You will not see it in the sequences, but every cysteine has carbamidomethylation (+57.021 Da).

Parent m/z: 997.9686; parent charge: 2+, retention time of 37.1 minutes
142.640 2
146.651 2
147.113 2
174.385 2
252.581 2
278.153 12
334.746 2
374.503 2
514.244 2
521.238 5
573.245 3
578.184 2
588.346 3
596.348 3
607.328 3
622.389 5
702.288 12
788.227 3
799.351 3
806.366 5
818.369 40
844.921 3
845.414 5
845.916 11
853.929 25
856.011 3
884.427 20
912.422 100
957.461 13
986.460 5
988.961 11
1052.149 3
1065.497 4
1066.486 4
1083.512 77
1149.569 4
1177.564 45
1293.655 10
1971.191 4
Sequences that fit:
1) [Acetyl]-MDQREPLPPAPAENEMK (prob. 99%)
Formula: C84H135N23O29S2
Theoretical neutral mass: 1993.9237 Da
Backbone bonds with an ion: 9 of 16
Protein's organism: Homo sapiens
Observed mass: 1993.923 Da
Residues whose order the peaks leave open: M1-D2, Q3-R4, P6-L7, P9-A10, P11-E13, N14-E15
Ions assigned: 147.11 y1, 278.15 y2, 521.24 y4, 818.37 y7, 986.46 y9, 1083.51 y10, 1293.66 y12, 853.93 y15(2+), 573.25 b4, 702.29 b5, 912.42 b7, 1177.56 b10, 1065.50 y10-H2O, 1066.49 y10-NH3, 844.92 y15-H2O(2+), 845.41 y15-NH3(2+), 884.43 a7, 1149.57 a10, 988.96 p-H2O(2+)

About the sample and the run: The sample originates from Homo sapiens. The sample: strain: A549; material: cells; treatment: TNF-alpha; extract: FLAG-TNF receptor complex pull-down, in-gel digestion; method: SILAC labelling; fraction: 2. Fragmentation by HCD.